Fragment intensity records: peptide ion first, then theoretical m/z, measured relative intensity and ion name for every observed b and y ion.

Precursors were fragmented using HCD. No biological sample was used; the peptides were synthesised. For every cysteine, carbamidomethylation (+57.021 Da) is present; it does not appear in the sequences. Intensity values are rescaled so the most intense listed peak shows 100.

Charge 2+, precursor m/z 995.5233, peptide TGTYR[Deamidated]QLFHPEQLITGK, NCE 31
```
147.113 5 (y1+)
204.134 27 (y2+)
260.124 21 (b3+)
305.182 79 (y3+)
418.266 25 (y4+)
423.187 4 (b4+)
531.350 6 (y5+)
580.273 5 (b5+)
659.409 6 (y6+)
705.891 12 (y12++)
730.352 7 (b12++)
885.504 100 (y8+)
1022.563 51 (y9+)
1105.542 22 (b9+)
1169.631 36 (y10+)
1282.715 25 (y11+)
1410.774 29 (y12+)
1685.865 5 (b14+)
```

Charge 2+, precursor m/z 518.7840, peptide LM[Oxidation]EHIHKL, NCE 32
```
132.102 3 (y1+)
260.197 87 (y2+)
261.127 37 (b2+)
324.203 10 (y5++)
388.724 6 (y6++)
390.169 11 (b3+)
397.256 70 (y3+)
453.237 84 (b7++)
462.242 100 (y7++)
510.340 21 (y4+)
527.228 38 (b4+)
640.312 33 (b5+)
647.399 28 (y5+)
776.441 65 (y6+)
777.371 30 (b6+)
905.466 5 (b7+)
923.477 24 (y7+)
```

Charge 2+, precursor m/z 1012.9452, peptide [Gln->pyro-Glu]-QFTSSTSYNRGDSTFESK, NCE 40
```
147.113 50 (y1+)
234.145 100 (y2+)
259.108 25 (b2+)
360.155 68 (b3+)
363.187 15 (y3+)
447.187 19 (b4+)
510.256 10 (y4+)
534.219 3 (b5+)
611.304 4 (y5+)
698.336 7 (y6+)
870.384 4 (y8+)
1140.528 4 (y10+)
1155.506 6 (b10+)
1212.528 3 (b11+)
1303.591 4 (y11+)
1327.555 33 (b12+)
1390.623 7 (y12+)
1414.587 5 (b13+)
1491.671 4 (y13+)
1515.635 6 (b14+)
1578.703 3 (y14+)
1662.703 2 (b15+)
1665.735 2 (y15+)
1791.746 3 (b16+)
```

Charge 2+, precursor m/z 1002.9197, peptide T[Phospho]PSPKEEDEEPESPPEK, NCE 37
```
147.113 4 (y1+)
276.155 2 (y2+)
279.074 2 (b2+)
373.208 24 (y3+)
470.261 100 (y4+)
557.293 24 (y5+)
686.336 2 (y6+)
771.844 5 (y13++)
783.388 33 (y7+)
820.370 24 (y14++)
863.886 3 (y15++)
912.431 8 (y8+)
1041.474 9 (y9+)
1156.500 6 (y10+)
1285.543 6 (y11+)
1414.586 10 (y12+)
1542.681 2 (y13+)
1639.733 3 (y14+)
```